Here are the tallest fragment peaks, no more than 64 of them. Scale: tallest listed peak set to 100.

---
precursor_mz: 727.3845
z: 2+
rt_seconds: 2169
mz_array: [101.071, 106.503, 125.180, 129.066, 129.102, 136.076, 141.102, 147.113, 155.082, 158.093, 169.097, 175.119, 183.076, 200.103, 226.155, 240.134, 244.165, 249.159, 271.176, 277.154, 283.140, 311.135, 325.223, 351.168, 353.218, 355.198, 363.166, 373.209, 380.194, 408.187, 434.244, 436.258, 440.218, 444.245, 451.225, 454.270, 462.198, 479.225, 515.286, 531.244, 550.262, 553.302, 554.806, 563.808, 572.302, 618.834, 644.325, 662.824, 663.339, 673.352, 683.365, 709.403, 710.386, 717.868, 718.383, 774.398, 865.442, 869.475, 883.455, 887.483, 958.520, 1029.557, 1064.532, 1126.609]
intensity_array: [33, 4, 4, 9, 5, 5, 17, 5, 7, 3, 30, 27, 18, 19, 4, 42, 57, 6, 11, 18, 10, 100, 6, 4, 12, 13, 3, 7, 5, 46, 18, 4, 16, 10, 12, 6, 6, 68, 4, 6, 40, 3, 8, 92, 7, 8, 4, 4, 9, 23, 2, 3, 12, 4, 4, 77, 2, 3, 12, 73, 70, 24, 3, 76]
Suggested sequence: QAQPAALTTQAEPK (prob. 99%)
Mods: none; Molecular formula: C62H104N18O22; Theoretical neutral mass: 1452.7573 Da; Error: -1.9 ppm; Cleavages seen: 12 of 13; Source protein: ErfK/YbiS/YcfS/YnhG family protein (Pden_0522, A1AZE0); Position in protein: 23-36; Protein's organism: Paracoccus denitrificans; Termini: one end was not made by the enzyme; Residues the ladder does not order: Q1-A2
Annotated peaks: {"b3-NH3": 311.135, "y11++": 563.808, "y7": 774.398, "y11": 1126.609, "y8": 887.483, "y9": 958.520, "b5-NH3": 479.225, "y2": 244.165, "b4-NH3": 408.187, "int(PAA)": 240.134, "b6-NH3": 550.262, "a1": 101.071, "int(PA)": 169.097, "y10": 1029.557, "y6": 673.352, "b2": 200.103, "b2-NH3": 183.076, "int(PA-CO)": 141.102, "y3-H2O": 355.198, "int(PAAL)": 353.218, "y4": 444.245, "y12-H2O++": 618.834, "y11-H2O++": 554.806, "y3": 373.209, "y5": 572.302, "y1-H2O": 129.102, "y1": 147.113, "y2-H2O": 226.155, "precursor-H2O++": 718.383, "y10++": 515.286, "b11-NH3": 1064.532, "y8-H2O": 869.475, "b9-NH3": 865.442}

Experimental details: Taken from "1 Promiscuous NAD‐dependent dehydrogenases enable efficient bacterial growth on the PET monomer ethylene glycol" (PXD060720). In terms of species, the sample is from Paracoccus denitrificans SD1. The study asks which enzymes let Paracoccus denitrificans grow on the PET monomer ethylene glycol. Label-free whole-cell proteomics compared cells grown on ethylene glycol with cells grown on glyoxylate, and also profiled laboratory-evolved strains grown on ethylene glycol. Experimental condition: material: cells. The sample was digested using trypsin. The spectra come from Orbitrap Exploris 480, and fragmentation was by HCD.